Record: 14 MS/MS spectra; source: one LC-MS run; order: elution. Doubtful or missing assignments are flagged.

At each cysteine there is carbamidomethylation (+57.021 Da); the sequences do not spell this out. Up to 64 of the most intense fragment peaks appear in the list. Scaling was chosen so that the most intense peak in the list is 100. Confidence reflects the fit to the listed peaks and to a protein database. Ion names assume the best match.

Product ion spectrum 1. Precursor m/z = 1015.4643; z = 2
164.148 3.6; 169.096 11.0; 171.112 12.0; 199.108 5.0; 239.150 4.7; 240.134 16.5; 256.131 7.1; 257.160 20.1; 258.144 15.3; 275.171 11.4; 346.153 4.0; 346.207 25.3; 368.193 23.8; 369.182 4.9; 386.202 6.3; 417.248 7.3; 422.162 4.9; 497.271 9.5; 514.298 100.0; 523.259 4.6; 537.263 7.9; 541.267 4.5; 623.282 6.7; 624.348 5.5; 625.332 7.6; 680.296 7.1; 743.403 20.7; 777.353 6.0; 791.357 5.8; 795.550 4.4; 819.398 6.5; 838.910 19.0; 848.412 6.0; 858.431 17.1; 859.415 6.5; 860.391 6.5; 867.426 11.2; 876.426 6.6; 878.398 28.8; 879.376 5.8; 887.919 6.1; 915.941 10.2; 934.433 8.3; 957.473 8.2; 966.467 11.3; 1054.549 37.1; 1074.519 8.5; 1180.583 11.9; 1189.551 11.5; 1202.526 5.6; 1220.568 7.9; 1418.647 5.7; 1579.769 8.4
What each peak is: 514.298 y(5)+, 1054.549 y(10)+, 878.398 b(10)-H3PO4+, 346.207 y(3)+, 368.193 internal QPAA, 743.403 y(7)+, 257.160 y(2)-H2O+, 838.910 y(17)-H3PO4++, 858.431 y(8)+, 240.134 internal PAA, 258.144 y(2)-NH3+, 171.112 a(2)+, 1180.583 y(12)-H3PO4+, 1189.551 b(13)-H3PO4+, 275.171 y(2)+, 966.467 prec-H3PO4++, 867.426 y(18)-H3PO4++, 169.096 internal PA, 915.941 y(19)-H3PO4++, 497.271 y(5)-NH3+, 1074.519 b(12)-H3PO4+, 1579.769 y(16)-H3PO4+, 537.263 b(6)+, 625.332 y(6)-NH3+, 417.248 y(4)+, 256.131 b(3)+, 791.357 b(9)-H2O+, 1418.647 b(15)-H3PO4+, 199.108 b(2)+
Best hit: TPGPPSSQGS[Phospho]PVDTQPAAQK
Certainty: high, 85%
Alternative assignments: TPGPPSS[Phospho]QGSPVDTQPAAQK (very low, 10%)
Localization is not certain.
Precursor mass error: -0.6 ppm | Matched intensity: 78% | Bond coverage: 10 of 19 | Stretches of unproven order: T1-P2, P4-S6, S7-S10, P11-V12, T14-Q15, Q19-K20

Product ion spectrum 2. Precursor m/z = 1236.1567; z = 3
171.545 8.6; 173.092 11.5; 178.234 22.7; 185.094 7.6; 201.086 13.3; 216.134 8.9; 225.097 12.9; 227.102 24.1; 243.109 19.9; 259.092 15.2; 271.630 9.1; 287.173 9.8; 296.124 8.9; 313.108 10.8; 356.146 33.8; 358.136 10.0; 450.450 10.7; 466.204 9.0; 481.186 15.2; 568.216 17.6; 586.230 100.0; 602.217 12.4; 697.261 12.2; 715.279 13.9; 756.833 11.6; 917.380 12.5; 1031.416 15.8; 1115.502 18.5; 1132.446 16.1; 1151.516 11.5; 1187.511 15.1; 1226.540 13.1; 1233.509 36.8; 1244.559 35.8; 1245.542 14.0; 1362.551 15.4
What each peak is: 586.230 y(5)+, 1233.509 y(11)+, 1244.559 b(11)-H3PO4+, 356.146 internal EEP, 227.102 internal EP, 243.109 y(2)+, 1115.502 b(10)-H3PO4+, 568.216 y(5)-H2O+, 1132.446 y(10)+, 1031.416 y(9)+, 1362.551 y(12)+, 259.092 internal EE, 481.186 internal PMDH, 715.279 y(6)+, 201.086 internal AE, 225.097 y(2)-H2O+, 917.380 y(8)+, 602.217 internal PEEMD, 697.261 y(6)-H2O+, 173.092 internal AE-CO, 358.136 y(3)+, 287.173 b(3)+, 216.134 b(2)+
Best hit: SKAQKENS[Phospho]MEEPEEMDSQDAETTNTTEPMDHS
Certainty: moderate, 75%
Alternative assignments: SKAQKENSMEEPEEMDS[Phospho]QDAETTNTTEPMDHS (very low, 15%)
Localization is not certain.

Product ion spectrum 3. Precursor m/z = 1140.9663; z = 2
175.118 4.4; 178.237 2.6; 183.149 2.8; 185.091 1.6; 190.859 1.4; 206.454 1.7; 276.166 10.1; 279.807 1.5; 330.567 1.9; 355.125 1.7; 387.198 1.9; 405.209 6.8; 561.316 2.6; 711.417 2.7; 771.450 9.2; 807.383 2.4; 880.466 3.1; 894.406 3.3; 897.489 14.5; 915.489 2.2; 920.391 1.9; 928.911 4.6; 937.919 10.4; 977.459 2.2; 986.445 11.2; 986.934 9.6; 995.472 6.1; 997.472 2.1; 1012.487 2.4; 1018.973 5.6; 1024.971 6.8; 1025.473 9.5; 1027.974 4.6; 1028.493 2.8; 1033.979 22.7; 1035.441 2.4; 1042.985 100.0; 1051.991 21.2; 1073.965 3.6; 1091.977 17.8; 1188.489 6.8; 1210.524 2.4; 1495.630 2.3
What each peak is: 1091.977 prec-H3PO4++, 897.489 y(8)-H3PO4+, 276.166 y(2)+, 771.450 y(6)+, 1188.489 b(12)-H3PO4+, 405.209 y(3)+, 995.472 y(8)+, 175.118 y(1)+, 183.149 a(2)+, 561.316 y(4)+, 1035.441 y(19)-H3PO4++, 1495.630 y(13)-H3PO4+, 977.459 y(8)-H2O+, 387.198 y(3)-H2O+
Best hit: LPSSSSEMGS[Phospho]QDGS[Phospho]PLRETR
Certainty: very low, 25%
Alternative assignments: LPS[Phospho]SSSEMGSQDGS[Phospho]PLRETR (very low, 25%); LPSS[Phospho]SSEMGSQDGS[Phospho]PLRETR (very low, 20%); LPSSS[Phospho]SEMGSQDGS[Phospho]PLRETR (very low, 15%)
Localization is not certain.

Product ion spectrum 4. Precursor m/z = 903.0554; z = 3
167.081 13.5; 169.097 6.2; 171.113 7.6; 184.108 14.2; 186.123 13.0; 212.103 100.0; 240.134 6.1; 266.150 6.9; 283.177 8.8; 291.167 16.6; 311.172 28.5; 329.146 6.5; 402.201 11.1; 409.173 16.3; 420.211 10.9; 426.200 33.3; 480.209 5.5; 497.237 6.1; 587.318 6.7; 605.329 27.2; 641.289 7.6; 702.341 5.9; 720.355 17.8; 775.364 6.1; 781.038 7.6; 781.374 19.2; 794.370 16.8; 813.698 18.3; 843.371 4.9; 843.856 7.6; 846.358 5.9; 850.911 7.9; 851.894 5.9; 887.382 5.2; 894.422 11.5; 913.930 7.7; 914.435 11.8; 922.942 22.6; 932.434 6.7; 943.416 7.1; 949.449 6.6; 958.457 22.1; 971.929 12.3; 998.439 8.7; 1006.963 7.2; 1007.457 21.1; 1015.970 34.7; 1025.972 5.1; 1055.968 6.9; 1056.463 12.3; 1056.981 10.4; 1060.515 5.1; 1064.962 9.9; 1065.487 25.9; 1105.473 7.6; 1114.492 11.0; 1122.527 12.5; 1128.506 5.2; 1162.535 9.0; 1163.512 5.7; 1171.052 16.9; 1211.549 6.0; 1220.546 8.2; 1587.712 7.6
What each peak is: 426.200 internal PNVD, 311.172 internal VPN, 605.329 y(6)+, 1007.457 y(19)-H3PO4++, 720.355 y(7)+, 794.370 b(9)-NH3+, 291.167 y(3)+, 186.123 y(2)-H2O+, 971.929 y(18)-H3PO4++, 402.201 y(4)-H2O+, 1114.492 y(21)-H3PO4++, 420.211 y(4)+, 1064.962 y(20)-H3PO4++, 171.113 b(2)+, 943.416 y(17)-H3PO4++, 587.318 y(6)-H2O+, 329.146 internal NVD, 497.237 internal PNVDA, 702.341 y(7)-H2O+, 846.358 y(23)+++, 1060.515 y(10)-H3PO4+
Best hit: AVPNVDAGSIIS[Phospho]DTERS[Phospho]DDGKESGK
Certainty: low, 60%
Alternative assignments: AVPNVDAGSIISDT[Phospho]ERS[Phospho]DDGKESGK (very low, 20%); AVPNVDAGSIIS[Phospho]DT[Phospho]ERSDDGKESGK (very low, 10%); AVPNVDAGS[Phospho]IISDTERS[Phospho]DDGKESGK (very low, 5%)
Localization is not certain.

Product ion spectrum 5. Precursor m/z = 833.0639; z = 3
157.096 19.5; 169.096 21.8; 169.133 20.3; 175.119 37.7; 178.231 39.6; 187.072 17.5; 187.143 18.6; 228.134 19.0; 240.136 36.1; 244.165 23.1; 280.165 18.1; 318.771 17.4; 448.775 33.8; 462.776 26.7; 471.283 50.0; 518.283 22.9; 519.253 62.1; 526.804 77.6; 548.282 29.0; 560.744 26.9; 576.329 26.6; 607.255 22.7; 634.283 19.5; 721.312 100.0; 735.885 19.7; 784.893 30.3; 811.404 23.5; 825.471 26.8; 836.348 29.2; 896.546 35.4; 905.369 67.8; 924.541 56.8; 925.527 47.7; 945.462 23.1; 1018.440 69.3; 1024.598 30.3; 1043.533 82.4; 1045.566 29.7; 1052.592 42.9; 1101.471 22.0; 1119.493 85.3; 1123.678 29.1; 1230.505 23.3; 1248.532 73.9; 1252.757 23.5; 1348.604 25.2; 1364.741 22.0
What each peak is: 721.312 y(6)+, 1119.493 y(10)-H3PO4+, 526.804 b(9)++, 1248.532 y(11)-H3PO4+, 1018.440 y(9)-H3PO4+, 905.369 y(8)-H3PO4+, 519.253 y(4)+, 924.541 b(8)+, 471.283 b(3)+, 1052.592 b(9)+, 175.119 y(1)+, 896.546 a(8)+, 836.348 y(7)+, 825.471 b(7)+, 462.776 b(8)++, 1364.741 b(12)-NH3+, 634.283 y(5)+, 157.096 internal GV, 228.134 internal VQ
Best hit: KWRPSIGVQVETIS[Phospho]DSDTENR
Certainty: very high, 99%
Precursor mass error: +2.1 ppm | Matched intensity: 54% | Bond coverage: 9 of 20 | Stretches of unproven order: K1-R3, P4-G7, V10-S14, T18-N20

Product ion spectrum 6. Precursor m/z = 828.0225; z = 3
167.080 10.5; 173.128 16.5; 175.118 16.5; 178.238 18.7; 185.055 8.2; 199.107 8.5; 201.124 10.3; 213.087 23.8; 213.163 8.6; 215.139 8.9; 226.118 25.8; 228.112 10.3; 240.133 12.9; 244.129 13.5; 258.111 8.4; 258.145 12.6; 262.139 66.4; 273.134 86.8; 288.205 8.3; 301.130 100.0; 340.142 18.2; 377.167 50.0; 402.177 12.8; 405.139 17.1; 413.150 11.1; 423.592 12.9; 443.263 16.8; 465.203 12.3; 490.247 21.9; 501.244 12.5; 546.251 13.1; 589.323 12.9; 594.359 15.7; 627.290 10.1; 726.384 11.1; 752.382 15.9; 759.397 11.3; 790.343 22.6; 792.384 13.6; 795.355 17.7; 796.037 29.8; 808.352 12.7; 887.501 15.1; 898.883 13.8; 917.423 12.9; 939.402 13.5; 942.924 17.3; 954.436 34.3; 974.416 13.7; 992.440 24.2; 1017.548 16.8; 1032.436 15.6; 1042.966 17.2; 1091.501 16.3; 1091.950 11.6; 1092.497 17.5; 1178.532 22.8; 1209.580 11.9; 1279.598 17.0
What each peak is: 301.130 b(2)+, 273.134 a(2)+, 262.139 y(2)+, 377.167 y(3)+, 954.436 y(8)+, 1178.532 y(10)+, 790.343 b(7)-H2O+, 490.247 y(4)+, 795.355 prec-H3PO4+++, 1092.497 y(9)+ M+1, 173.128 internal TV-CO, 1091.501 y(9)+, 752.382 y(6)+, 1032.436 y(18)-NH3++, 244.129 y(2)-H2O+, 546.251 y(9)++, 240.133 internal TVG-H2O, 589.323 y(5)+, 402.177 b(3)+, 808.352 b(7)+, 258.145 internal TVG, 501.244 b(4)+, 201.124 internal TV, 627.290 b(6)-H2O+, 215.139 internal LT
Best hit: HYTVGSYDS[Phospho]LTSHSDYVIDDK
Certainty: low, 50%
Alternative assignments: HYTVGS[Phospho]YDSLTSHSDYVIDDK (low, 45%)
Localization is not certain.

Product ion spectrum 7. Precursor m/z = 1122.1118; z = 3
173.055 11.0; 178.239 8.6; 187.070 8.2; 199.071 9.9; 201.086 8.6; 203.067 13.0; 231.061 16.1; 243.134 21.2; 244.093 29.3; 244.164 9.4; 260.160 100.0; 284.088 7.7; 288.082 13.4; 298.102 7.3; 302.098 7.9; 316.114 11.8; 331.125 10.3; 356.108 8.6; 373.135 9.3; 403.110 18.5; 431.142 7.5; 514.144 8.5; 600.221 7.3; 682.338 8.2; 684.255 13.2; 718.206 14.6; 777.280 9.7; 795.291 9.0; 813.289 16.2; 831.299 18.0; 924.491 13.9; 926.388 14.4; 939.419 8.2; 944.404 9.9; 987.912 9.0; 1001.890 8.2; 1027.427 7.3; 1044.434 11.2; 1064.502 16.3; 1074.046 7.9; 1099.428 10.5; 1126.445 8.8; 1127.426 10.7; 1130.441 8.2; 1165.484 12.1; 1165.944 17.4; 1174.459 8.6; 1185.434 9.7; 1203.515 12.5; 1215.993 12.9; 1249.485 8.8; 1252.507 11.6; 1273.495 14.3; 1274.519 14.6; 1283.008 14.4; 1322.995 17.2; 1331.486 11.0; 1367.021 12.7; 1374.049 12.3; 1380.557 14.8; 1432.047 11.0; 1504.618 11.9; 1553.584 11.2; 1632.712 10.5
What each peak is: 260.160 y(2)+, 244.093 internal QD, 243.134 y(2)-NH3+, 403.110 b(4)+, 831.299 b(8)+, 1165.944 b(20)++, 1322.995 b(23)-NH3++, 813.289 b(8)-H2O+, 231.061 b(2)+, 1380.557 b(13)-H3PO4+, 288.082 b(3)+, 203.067 a(2)+, 1367.021 b(24)++, 316.114 internal EEG, 173.055 internal DG, 331.125 internal SQD, 373.135 internal AEDG, 795.291 b(14)-H2O++, 201.086 internal AE, 514.144 b(5)-H2O+, 187.070 internal EG, 302.098 internal GDE, 284.088 internal GDE-H2O, 431.142 internal GDEE, 1027.427 b(10)-H2O+, 298.102 internal EEG-H2O
Best hit: DDGDEEGLLTHS[Phospho]EEELEHSQDTDAEDGALQ
Certainty: low, 40%
Alternative assignments: DDGDEEGLLT[Phospho]HSEEELEHSQDTDAEDGALQ (very low, 25%); DDGDEEGLLTHSEEELEHS[Phospho]QDTDAEDGALQ (very low, 20%)
Localization is not certain.

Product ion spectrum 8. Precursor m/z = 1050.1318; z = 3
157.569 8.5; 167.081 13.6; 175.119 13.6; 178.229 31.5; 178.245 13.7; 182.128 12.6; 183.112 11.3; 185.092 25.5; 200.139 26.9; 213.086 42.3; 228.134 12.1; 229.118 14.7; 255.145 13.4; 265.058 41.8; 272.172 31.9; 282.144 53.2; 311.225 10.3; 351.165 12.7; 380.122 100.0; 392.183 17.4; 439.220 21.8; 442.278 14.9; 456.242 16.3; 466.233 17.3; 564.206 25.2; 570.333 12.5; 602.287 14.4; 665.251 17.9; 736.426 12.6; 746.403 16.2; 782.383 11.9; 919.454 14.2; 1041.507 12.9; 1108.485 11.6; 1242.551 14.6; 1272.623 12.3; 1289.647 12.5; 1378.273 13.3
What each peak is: 380.122 y(3)+, 282.144 y(3)-H3PO4+, 265.058 y(2)-H2O+, 200.139 a(2)+, 185.092 y(2)-H3PO4+, 564.206 y(5)+, 439.220 b(4)-NH3+, 665.251 y(6)+, 392.183 internal VEY, 466.233 y(5)-H3PO4+, 456.242 b(4)+, 229.118 internal VE, 1242.551 b(23)++, 602.287 b(5)-NH3+, 228.134 b(2)+, 782.383 b(6)+, 1108.485 b(10)-NH3+
Best hit: QVVEYYASQGIS[Phospho]PGAPRPSTPAM[Oxidation]TPSPS[Phospho]P
Certainty: low, 50%
Alternative assignments: QVVEYYASQGISPGAPRPST[Phospho]PAM[Oxidation]TPSPS[Phospho]P (very low, 20%); QVVEYYASQGISPGAPRPS[Phospho]TPAM[Oxidation]TPSPS[Phospho]P (very low, 10%); QVVEYYASQGISPGAPRPSTPAM[Oxidation]T[Phospho]PSPS[Phospho]P (very low, 5%)
Localization is not certain.

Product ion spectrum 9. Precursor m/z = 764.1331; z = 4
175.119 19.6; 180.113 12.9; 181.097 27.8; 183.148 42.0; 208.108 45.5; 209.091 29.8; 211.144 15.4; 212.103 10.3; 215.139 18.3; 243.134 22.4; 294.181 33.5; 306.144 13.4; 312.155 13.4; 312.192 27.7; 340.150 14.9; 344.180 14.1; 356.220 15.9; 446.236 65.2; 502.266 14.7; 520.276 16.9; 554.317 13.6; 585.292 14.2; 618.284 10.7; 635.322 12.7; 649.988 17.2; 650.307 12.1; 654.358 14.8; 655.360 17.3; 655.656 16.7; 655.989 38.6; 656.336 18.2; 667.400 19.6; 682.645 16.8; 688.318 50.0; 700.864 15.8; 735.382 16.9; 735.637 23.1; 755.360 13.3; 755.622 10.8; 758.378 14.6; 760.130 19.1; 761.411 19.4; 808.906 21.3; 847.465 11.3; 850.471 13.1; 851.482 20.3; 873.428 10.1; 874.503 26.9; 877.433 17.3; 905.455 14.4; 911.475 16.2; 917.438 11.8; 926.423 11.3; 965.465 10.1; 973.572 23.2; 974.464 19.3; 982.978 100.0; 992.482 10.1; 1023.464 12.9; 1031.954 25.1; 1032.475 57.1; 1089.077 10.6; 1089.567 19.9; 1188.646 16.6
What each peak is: 982.978 y(18)-H3PO4++, 446.236 y(4)+, 688.318 y(18)+++, 208.108 b(2)-H2O+, 183.148 internal PL-CO, 294.181 internal PLT-H2O, 209.091 b(2)-NH3+, 312.192 internal PLT, 874.503 b(8)-H2O+, 1031.954 y(18)++, 973.572 b(9)-H2O+, 243.134 internal LE, 808.906 y(15)-H3PO4++, 667.400 internal PLTLEL, 175.119 y(1)+, 761.411 b(7)-H2O+, 215.139 internal LT, 877.433 y(16)-H3PO4++, 520.276 b(5)-NH3+, 356.220 internal LEL, 700.864 y(13)-H3PO4++, 211.144 internal PL, 758.378 y(14)-H3PO4++, 344.180 internal TLE, 554.317 internal PLTLE, 306.144 b(3)-NH3+, 1023.464 y(18)-NH3++, 926.423 y(16)++, 212.103 internal PN, 873.428 y(23)+++, 992.482 y(8)-H2O+
Best hit: QPPLTLELVPNHTDSLNSSQRLS[Phospho]PSSR
Certainty: low, 50%
Alternative assignments: QPPLTLELVPNHTDS[Phospho]LNSSQRLSPSSR (very low, 25%); QPPLTLELVPNHTDSLNS[Phospho]SQRLSPSSR (very low, 10%); QPPLTLELVPNHTDSLNSS[Phospho]QRLSPSSR (very low, 5%)
Localization is not certain.

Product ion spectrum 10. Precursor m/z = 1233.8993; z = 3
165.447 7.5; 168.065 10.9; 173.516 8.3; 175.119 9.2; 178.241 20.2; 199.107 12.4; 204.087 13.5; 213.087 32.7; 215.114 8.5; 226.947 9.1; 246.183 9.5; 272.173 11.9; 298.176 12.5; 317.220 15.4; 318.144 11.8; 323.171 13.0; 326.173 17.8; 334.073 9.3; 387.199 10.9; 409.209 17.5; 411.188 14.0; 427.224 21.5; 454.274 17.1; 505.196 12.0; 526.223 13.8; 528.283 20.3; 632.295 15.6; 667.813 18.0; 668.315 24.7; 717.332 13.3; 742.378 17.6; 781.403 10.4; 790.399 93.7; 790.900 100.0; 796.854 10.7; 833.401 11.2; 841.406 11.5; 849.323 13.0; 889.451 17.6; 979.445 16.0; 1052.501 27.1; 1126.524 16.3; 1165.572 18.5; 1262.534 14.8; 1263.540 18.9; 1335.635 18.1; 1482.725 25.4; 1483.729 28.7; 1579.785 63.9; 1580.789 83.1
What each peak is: 790.900 y(14)++ M+1, 790.399 y(14)++, 1580.789 y(14)+ M+1, 1579.785 y(14)+, 1483.729 y(13)+ M+1, 1052.501 y(9)+, 1482.725 y(13)+, 528.283 internal PPGYI, 326.173 internal PDI, 889.451 y(8)+, 454.274 y(4)+, 317.220 y(3)+, 411.188 internal PTPD, 526.223 b(6)-H3PO4+, 849.323 b(8)+, 318.144 internal PGY, 781.403 y(14)-H2O++, 246.183 y(2)+
Best hit: S[Phospho]PSANSPQSSAVSPTPDITSEPPGYIYSSNFHAVK
Certainty: very low, 30%
Alternative assignments: SPSANS[Phospho]PQSSAVSPTPDITSEPPGYIYSSNFHAVK (very low, 25%); SPSANSPQSSAVS[Phospho]PTPDITSEPPGYIYSSNFHAVK (very low, 10%); SPSANSPQSSAVSPT[Phospho]PDITSEPPGYIYSSNFHAVK (very low, 5%)
Localization is not certain.

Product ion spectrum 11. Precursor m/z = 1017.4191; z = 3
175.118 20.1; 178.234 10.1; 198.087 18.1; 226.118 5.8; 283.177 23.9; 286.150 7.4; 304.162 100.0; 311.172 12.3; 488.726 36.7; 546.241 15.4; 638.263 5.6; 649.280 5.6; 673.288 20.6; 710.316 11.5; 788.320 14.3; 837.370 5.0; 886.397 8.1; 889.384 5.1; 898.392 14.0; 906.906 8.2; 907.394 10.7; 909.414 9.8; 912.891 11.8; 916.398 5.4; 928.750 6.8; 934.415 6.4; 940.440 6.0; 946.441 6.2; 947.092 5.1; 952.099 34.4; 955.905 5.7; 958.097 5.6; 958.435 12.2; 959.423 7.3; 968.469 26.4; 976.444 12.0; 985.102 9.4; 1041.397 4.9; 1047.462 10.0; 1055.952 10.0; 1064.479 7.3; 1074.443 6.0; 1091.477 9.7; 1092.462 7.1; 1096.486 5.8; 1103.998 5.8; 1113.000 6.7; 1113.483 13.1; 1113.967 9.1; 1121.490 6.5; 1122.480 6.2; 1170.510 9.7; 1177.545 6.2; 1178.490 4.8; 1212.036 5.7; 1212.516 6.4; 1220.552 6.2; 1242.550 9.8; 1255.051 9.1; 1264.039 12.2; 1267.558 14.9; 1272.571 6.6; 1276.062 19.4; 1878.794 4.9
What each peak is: 304.162 y(2)+, 488.726 y(8)++, 175.118 y(1)+, 198.087 b(3)-H3PO4+, 546.241 y(9)++, 1267.558 b(23)-H3PO4++, 311.172 b(4)-H3PO4+, 958.435 y(8)-H2O+, 976.444 y(8)+, 710.316 b(7)+, 1091.477 y(9)+, 906.906 y(15)-H3PO4++, 286.150 y(2)-H2O+, 1064.479 y(18)-H3PO4++, 959.423 y(8)-NH3+, 1272.571 y(22)-H3PO4++, 1122.480 b(11)-H2O+, 1074.443 y(9)-NH3+, 955.905 y(15)++, 638.263 y(11)-H3PO4++, 649.280 y(5)+
Best hit: AGS[Phospho]ISTLDSLDFARYS[Phospho]DDGNRETDER
Certainty: moderate, 80%

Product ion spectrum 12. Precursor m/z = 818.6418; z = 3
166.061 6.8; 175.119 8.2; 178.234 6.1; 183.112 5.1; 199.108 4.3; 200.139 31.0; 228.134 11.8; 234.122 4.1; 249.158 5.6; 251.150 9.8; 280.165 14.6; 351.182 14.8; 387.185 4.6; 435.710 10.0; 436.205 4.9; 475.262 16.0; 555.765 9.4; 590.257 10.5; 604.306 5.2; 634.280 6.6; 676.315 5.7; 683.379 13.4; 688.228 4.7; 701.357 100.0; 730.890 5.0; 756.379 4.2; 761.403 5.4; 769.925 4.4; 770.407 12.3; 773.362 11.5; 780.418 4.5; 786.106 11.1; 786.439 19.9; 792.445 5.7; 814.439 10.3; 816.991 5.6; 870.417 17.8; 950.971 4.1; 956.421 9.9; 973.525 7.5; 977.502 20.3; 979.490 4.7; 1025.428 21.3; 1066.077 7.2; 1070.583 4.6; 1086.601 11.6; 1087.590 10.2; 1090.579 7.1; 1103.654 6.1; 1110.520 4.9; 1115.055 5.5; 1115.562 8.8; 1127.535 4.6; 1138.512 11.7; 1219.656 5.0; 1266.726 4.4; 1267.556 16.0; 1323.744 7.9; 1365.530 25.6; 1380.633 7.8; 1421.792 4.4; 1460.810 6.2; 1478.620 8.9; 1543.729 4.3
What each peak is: 870.417 y(7)+, 773.362 y(6)+, 435.710 y(7)++, 175.119 y(1)+, 676.315 y(5)+, 387.185 y(6)++
Best hit: YAGLDDT[Phospho]DS[Phospho]EDELPPGWEER
Certainty: low, 55%

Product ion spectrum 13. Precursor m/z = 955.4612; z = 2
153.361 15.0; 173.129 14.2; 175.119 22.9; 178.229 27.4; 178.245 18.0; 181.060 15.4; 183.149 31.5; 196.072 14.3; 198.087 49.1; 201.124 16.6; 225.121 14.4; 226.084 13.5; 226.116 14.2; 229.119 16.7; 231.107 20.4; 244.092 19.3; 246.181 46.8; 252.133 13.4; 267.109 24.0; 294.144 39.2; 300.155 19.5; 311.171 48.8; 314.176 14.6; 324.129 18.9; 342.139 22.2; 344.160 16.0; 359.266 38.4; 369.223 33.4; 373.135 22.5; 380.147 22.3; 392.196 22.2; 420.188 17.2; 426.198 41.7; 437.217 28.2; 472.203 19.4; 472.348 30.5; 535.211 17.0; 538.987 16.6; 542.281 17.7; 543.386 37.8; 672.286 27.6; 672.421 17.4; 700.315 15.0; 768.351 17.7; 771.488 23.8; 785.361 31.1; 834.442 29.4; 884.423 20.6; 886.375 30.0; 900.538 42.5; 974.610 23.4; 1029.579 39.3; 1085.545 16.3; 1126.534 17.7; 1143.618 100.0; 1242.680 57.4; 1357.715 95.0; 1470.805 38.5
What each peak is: 1143.618 y(10)+, 1357.715 y(12)+, 1242.680 y(11)+, 246.181 y(2)+, 900.538 y(8)+, 1029.579 y(9)+, 1470.805 y(13)+, 359.266 y(3)+, 543.386 y(5)+, 472.348 y(4)+, 834.442 y(15)-H3PO4++, 771.488 y(7)+, 373.135 internal NEE, 342.139 b(4)-H3PO4+, 300.155 internal VEA, 472.203 internal VNEE, 672.421 y(6)+
Best hit: GSS[Phospho]QLDVNEEVEALIVK
Certainty: high, 85%
Alternative assignments: GS[Phospho]SQLDVNEEVEALIVK (very low, 10%)
Localization is not certain.
Precursor mass error: -0.2 ppm | Matched intensity: 43% | Bond coverage: 12 of 16 | Stretches of unproven order: G1-Q4, V16-K17

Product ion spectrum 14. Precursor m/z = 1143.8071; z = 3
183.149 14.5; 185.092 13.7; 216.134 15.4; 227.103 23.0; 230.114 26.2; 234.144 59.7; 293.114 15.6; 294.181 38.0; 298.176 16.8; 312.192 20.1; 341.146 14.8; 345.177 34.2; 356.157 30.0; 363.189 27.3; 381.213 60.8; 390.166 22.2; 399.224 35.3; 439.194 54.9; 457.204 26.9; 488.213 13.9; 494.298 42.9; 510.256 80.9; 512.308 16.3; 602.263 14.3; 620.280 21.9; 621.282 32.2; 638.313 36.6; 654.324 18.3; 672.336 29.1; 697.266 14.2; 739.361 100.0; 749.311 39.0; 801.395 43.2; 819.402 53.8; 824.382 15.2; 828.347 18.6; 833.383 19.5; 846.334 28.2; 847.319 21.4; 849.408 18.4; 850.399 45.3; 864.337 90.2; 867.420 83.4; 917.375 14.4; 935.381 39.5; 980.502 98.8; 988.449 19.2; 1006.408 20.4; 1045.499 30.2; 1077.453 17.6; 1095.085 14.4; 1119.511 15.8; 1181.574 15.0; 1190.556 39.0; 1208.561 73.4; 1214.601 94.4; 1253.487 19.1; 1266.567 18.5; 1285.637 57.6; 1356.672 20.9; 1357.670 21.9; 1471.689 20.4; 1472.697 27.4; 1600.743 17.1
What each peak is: 739.361 b(6)-NH3+, 621.282 b(11)++, 1253.487 y(22)++, 828.347 b(15)-H3PO4++, 1266.567 y(11)+, 1119.511 y(10)+
Best hit: QQFHSKPADSDS[Phospho]DDDPLEAFMAEVEDQAAR
Certainty: low, 45%
Alternative assignments: QQFHSKPADS[Phospho]DSDDDPLEAFMAEVEDQAAR (very low, 10%)
Localization is not certain.
Apparently also in the isolation window: SPLTICFPEYPGSNTYEDAAAYIQTQFESK, charge 3, m/z 1143.20; its peaks: 185.092 b(2)+, 234.144 y(2)+, 298.176 b(3)+, 363.189 y(3)+, 399.224 b(4)+, 510.256 y(4)+, 512.308 b(5)+, 638.313 y(5)+, 672.336 b(6)+, 819.402 b(7)+, 867.420 y(7)+, 980.502 y(8)+, 1045.499 b(9)+, 1208.561 b(10)+, 1214.601 y(10)+, 1285.637 y(11)+, 1356.672 y(12)+, 1600.743 y(14)+

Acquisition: Sampled organism(s): Mus musculus. Proteins were subjected to digestion with trypsin. Precursors were fragmented using HCD; instrument: Orbitrap Fusion Lumos.